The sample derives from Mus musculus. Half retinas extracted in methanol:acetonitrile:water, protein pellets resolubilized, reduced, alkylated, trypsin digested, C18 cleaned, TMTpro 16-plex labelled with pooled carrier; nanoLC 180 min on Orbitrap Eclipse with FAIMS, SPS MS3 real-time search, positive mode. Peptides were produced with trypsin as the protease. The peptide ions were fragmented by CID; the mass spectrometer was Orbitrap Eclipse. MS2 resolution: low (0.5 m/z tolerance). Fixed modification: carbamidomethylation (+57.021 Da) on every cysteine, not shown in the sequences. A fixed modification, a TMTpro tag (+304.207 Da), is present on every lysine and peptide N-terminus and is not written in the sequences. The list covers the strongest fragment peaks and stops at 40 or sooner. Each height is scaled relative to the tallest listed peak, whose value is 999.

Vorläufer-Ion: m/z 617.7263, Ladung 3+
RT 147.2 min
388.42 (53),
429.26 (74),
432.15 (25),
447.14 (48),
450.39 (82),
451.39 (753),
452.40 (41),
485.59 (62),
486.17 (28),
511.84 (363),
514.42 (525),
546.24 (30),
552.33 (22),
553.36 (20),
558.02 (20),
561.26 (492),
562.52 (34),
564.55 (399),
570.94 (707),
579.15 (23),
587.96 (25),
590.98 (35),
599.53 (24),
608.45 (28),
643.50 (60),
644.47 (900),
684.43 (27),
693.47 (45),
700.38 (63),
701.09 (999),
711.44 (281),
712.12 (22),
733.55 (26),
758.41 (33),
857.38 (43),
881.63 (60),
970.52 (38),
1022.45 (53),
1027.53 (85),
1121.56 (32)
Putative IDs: {"PDGLAVLGIFLK": "very strong, 99%"}
PTMs: only the fixed ones; Precursor mass error: +2.4 ppm; Bonds covered: 7 of 11; From protein: Carbonic anhydrase 2 (Ca2, P00920); Position in protein: 137-148; Organism: Mus musculus; Measured neutral mass: 1850.157 Da
Assigned peaks: b6^2 (429.26), y1 (451.39), y1 13C (452.40), b8^2 (514.42), y2 (564.55), b9^2 (570.94), b10^2 (644.47), y3-18 (693.47), b11^2 (701.09), y3 (711.44), b5 (758.41), b6 (857.38), y5 (881.63), b7 (970.52), b8 (1027.53)